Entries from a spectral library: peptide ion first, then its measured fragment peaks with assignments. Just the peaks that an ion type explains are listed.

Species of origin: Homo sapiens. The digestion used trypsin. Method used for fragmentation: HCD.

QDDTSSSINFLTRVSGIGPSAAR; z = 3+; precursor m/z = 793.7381
> 120.0816;44 (imm F)
> 171.0772;34 (internal-TS-H2O)
> 175.1204;52 (y_1)
> 189.0879;48 (internal-TS)
> 199.0721;34 (internal-DT-H2O)
> 216.0988;55 (a_2)
> 217.0832;45 (internal-DT)
> 226.0829;65 (b_2-H2O)
> 227.0671;99 (b_2-NH3)
> 244.0937;146 (b_2)
> 341.1106;82 (b_3-H2O)
> 342.0930;98 (b_3-NH3)
> 359.1213;73 (b_3)
> 442.1588;33 (b_4-H2O)
> 443.1426;267 (b_4-NH3)
> 460.1697;48 (b_4)
> 501.2825;69 (y_5)
> 530.1763;62 (b_5-NH3)
> 535.8103;66 (y_11++)
> 558.3022;159 (y_6)
> 586.3320;99 (y_12++)
> 642.8768;148 (y_13++)
> 671.3858;33 (y_7)
> 716.4113;116 (y_14++)
> 728.4070;122 (y_8)
> 773.4311;455 (y_15++)
> 787.7361;1000 (precursor-H2O+++)
> 815.4406;153 (y_9)
> 829.9723;240 (y_16++)
> 873.4899;396 (y_17++)
> 908.5009;40 (y_18-NH3++)
> 914.5125;53 (y_10)
> 917.0067;666 (y_18++)
> 951.5234;46 (y_19-H2O++)
> 952.0093;51 (y_19-NH3++)
> 960.5217;603 (y_19++)
> 1011.0479;263 (y_20++)
> 1068.5608;378 (y_21++)
> 1126.0677;127 (y_22++)
> 1126.5773;231 (y_22++ iso1)
Confidence: 0.99